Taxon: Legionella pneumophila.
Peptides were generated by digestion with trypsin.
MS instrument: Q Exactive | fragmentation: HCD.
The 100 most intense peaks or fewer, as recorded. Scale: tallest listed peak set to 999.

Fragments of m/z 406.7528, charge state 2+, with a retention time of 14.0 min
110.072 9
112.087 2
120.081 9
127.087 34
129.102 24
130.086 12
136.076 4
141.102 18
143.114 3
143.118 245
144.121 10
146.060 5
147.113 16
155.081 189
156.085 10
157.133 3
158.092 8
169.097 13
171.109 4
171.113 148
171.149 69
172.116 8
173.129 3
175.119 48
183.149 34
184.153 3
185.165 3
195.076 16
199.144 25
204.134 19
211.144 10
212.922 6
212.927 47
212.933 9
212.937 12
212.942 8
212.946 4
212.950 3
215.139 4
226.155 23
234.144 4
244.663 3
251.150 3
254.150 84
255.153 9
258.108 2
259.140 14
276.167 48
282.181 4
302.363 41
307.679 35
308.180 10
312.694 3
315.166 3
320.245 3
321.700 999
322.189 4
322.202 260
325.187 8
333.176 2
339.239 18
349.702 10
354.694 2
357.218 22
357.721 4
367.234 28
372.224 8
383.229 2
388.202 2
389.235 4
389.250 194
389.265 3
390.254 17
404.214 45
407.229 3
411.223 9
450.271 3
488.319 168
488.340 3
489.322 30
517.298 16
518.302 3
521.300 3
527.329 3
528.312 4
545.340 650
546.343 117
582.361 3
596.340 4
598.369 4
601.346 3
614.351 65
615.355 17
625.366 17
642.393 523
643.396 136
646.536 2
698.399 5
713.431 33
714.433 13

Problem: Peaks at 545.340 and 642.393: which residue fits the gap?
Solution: The gap amounts to 97.053; the matching residue is proline (P) at residue mass 97.053.

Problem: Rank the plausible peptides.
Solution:
  VAPGVITR | high

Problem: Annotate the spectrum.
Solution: 175.119 y1, 276.167 y2, 389.250 y3, 488.319 y4, 244.663 y4²⁺, 545.340 y5, 642.393 y6, 321.700 y6²⁺, 713.431 y7, 357.218 y7²⁺, 171.113 b2, 325.187 b4, 158.092 y1-NH3, 259.140 y2-NH3, 372.224 y3-NH3, 527.329 y5-H2O, 528.312 y5-NH3, 625.366 y6-NH3, 312.694 y6-H2O²⁺, 143.118 a2, 127.087 int. PG-CO, 141.102 int. AP-CO, 155.081 int. PG, 169.097 int. AP, 215.139 int. IT, 254.150 int. PGV, 367.234 int. PGVI, 112.087 imm. R-NH3, 144.121 a2 iso1, 156.085 int. PG iso1, 172.116 b2 iso1, 255.153 int. PGV iso1, 322.202 y6²⁺ iso1, 357.721 y7²⁺ iso1, 390.254 y3 iso1, 489.322 y4 iso1, 546.343 y5 iso1, 643.396 y6 iso1, 714.433 y7 iso1

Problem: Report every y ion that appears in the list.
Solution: y1, y2, y3, y4, y5, y6 and y7.

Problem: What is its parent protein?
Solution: ATP synthase subunit alpha 2 (atpA2, Q5ZR99), residues 136 to 143.

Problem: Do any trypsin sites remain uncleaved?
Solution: No, none.

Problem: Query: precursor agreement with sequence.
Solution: The calculated value is m/z 406.7531, and the resulting error is -0.7 ppm.